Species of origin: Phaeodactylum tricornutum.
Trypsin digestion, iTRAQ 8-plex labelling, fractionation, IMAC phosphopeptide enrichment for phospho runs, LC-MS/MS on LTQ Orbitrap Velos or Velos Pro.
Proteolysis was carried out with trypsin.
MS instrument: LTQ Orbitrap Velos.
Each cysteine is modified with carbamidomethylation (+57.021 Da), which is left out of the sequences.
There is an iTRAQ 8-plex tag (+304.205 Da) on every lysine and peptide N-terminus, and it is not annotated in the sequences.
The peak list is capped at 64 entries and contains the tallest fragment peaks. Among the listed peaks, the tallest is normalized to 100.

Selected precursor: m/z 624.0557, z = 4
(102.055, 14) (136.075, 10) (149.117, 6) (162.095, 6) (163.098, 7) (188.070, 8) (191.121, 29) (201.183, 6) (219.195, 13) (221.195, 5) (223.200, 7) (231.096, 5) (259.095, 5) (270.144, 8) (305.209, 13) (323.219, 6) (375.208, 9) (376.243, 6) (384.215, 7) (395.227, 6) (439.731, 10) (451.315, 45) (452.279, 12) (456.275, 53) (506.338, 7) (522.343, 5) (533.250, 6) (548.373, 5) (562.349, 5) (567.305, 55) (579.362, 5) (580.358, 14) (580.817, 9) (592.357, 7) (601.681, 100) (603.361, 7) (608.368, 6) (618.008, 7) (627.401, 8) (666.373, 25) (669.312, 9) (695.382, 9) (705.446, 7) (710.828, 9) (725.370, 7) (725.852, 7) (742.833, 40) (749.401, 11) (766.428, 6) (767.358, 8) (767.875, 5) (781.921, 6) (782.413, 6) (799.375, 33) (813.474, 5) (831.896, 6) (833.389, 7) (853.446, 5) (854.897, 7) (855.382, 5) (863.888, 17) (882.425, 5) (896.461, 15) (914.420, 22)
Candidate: FDVTELM[Oxidation]EW[Dioxidation]HSADEK
P(correct): 0.85
PTMs: oxidation on M7 and dioxidation on W9; Theoretical neutral mass: 2492.1991 Da; Cleavages seen: 12 of 14; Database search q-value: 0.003; Species: Phaeodactylum tricornutum; Observed mass: 2492.194 Da; Order taken from the database: E8-H10
Peak annotations:
  102.055 immonium E
  231.096 internal TE
  305.209 cleaved tag
  451.315 y1
  452.279 b1
  533.250 y10³⁺
  562.349 y2-H2O
  567.305 b2
  580.358 y2
  666.373 b3
  669.312 y8²⁺
  695.382 y3
  710.828 y9-CH4SO²⁺
  742.833 y9²⁺
  749.401 b4-H2O
  766.428 y4
  799.375 y10²⁺
  831.896 y11-CH4SO²⁺
  853.446 y5
  854.897 y11-H2O²⁺
  855.382 b11-H2O²⁺
  863.888 y11²⁺
  896.461 b5
  914.420 y12²⁺